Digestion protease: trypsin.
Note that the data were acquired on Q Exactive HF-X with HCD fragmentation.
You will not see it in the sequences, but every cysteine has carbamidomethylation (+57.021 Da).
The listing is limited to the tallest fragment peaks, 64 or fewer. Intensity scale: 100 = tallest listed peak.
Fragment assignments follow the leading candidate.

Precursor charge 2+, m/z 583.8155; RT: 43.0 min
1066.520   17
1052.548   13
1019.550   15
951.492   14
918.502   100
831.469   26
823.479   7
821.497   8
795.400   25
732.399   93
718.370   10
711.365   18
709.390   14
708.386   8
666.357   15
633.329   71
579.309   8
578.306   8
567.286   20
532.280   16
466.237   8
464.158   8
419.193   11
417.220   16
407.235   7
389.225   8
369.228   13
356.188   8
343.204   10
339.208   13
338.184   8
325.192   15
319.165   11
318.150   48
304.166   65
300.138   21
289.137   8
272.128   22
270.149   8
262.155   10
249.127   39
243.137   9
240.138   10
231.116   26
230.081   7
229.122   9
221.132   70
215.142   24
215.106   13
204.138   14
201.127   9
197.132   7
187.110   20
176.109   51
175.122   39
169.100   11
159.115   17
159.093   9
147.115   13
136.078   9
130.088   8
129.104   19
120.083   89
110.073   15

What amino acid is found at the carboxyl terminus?
Arginine, written R.

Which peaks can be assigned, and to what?
120.083 immonium F; 159.115 internal-SV-CO; 169.100 internal-SV-H2O; 175.122 y1; 187.110 internal-SV; 197.132 internal-TI-H2O; 201.127 internal-VT; 215.142 internal-TI; 221.132 a2; 229.122 internal-ID; 231.116 b2-H2O; 249.127 b2; 304.166 y2; 318.150 b3-H2O; 407.235 y7-H2O++; 417.220 b4-H2O; 419.193 y3; 532.280 y4; 633.329 y5; 732.399 y6; 831.469 y7; 918.502 y8; 1019.550 y9

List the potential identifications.
FTSVVTIDER (99%)